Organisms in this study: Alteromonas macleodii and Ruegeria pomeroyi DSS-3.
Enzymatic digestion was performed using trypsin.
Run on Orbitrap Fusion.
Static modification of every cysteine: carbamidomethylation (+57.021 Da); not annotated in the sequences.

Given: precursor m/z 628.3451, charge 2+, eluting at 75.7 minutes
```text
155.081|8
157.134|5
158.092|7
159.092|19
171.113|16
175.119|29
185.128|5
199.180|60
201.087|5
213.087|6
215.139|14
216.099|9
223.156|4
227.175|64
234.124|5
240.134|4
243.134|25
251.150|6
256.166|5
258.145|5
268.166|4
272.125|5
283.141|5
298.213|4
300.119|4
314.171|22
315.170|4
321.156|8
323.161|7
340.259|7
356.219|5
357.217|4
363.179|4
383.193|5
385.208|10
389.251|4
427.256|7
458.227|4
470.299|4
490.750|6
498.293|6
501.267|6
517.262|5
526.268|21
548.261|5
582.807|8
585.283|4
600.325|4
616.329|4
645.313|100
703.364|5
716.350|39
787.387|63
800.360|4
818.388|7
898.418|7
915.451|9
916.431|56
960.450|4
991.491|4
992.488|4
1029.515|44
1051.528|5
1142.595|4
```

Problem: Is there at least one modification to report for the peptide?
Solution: Negative.

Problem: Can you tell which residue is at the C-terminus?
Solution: R (arginine).

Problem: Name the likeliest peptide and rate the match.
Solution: LLLEAAPGQGMR
How sure: 99%

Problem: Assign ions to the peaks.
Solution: 155.081: int PG; 158.092: y_1-NH3; 175.119: y_1; 199.180: a_2; 201.087: int EA; 215.139: int LE-CO; 227.175: b_2; 240.134: int AAP; 243.134: int LE; 272.125: int EAA; 283.141: int PGQ; 314.171: int LEA; 323.161: y_6++; 340.259: b_3; 356.219: int LLE; 363.179: y_3; 385.208: int LEAA; 427.256: int LLEA; 548.261: y_5; 645.313: y_6; 716.350: y_7; 787.387: y_8; 898.418: y_9-H2O; 916.431: y_9; 1029.515: y_10; 1142.595: y_11
Probable co-eluting peptide: HLATRGDQTAIIWEPDSPTEAAK/4 at m/z 627.57, with 251.150: b_2; 616.329: y_6; 703.364: y_7; 818.388: y_8; 1051.528: b_10